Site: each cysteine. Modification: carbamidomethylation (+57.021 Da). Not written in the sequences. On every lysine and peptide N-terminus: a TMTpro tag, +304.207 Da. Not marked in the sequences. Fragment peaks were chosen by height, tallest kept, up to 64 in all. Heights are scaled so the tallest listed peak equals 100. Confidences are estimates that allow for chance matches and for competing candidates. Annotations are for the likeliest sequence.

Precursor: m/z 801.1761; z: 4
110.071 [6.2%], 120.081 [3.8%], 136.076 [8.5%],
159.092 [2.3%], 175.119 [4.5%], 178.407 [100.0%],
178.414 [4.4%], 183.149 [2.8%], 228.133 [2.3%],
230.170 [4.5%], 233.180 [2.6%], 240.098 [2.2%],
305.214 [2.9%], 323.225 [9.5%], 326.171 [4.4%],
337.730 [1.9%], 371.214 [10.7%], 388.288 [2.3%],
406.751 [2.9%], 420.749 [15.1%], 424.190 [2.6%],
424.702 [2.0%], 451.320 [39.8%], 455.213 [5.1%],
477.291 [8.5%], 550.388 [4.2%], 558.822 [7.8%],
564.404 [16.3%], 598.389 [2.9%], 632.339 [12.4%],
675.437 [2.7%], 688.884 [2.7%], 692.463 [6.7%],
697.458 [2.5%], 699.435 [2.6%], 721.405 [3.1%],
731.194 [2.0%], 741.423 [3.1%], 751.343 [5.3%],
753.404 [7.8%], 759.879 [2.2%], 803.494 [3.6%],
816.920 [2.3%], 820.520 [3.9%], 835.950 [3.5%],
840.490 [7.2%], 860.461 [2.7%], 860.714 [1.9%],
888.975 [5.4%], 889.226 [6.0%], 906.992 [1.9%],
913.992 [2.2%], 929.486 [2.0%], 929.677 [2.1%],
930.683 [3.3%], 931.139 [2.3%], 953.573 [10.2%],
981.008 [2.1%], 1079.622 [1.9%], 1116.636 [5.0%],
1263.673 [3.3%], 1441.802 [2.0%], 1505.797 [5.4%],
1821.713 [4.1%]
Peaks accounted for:
| m/z | ion |
|---|---|
| 451.320 | y1 |
| 564.404 | y2 |
| 692.463 | y3 |
| 820.520 | y4 |
| 1079.622 | y6 |
| 741.423 | b4 |
| 371.214 | b4^2+ |
| 840.490 | b5 |
| 420.749 | b5^2+ |
| 953.573 | b6 |
| 477.291 | b6^2+ |
| 1116.636 | b7 |
| 558.822 | b7^2+ |
| 1263.673 | b8 |
| 632.339 | b8^2+ |
| 688.884 | b9^2+ |
| 1505.797 | b10 |
| 753.404 | b10^2+ |
| 675.437 | y3-NH3 |
| 803.494 | y4-NH3 |
| 1441.802 | b10-CH4SO |
| 228.133 | int. VQ |
| 326.171 | int. PID |
| 424.190 | int. IYM(ox) |
| 455.213 | int. EPID |
| 110.071 | imm H |
| 136.076 | imm Y |
| 305.214 | whole tag |
First choice: HGLEVIYM(ox)IEPIDEYCVQQLK - 99%
Mods: oxidation on M8
Mass error: +0.2 ppm
Protein match: Heat shock protein HSP 90-alpha (HSP90AA1, P07900)
Location: 514-534
Precursor neutral mass: 3200.675 Da
Stretches of unproven order: H1-E4, P11-Y15, C16-V17

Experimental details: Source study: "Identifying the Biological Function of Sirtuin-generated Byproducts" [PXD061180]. Sample: Homo sapiens. Sample conditions: strain: HCT116; material: cell lysate; extract: soluble fraction after 48-58 °C heat gradient; multiplexed treatments: water control, O-acetyl-ADP-ribose, ADP-ribose, nicotinamide, NAD, AMP (1 mM each). Proteolysis was carried out with trypsin. The peptide ions were fragmented by HCD; the mass spectrometer was Orbitrap Fusion Lumos.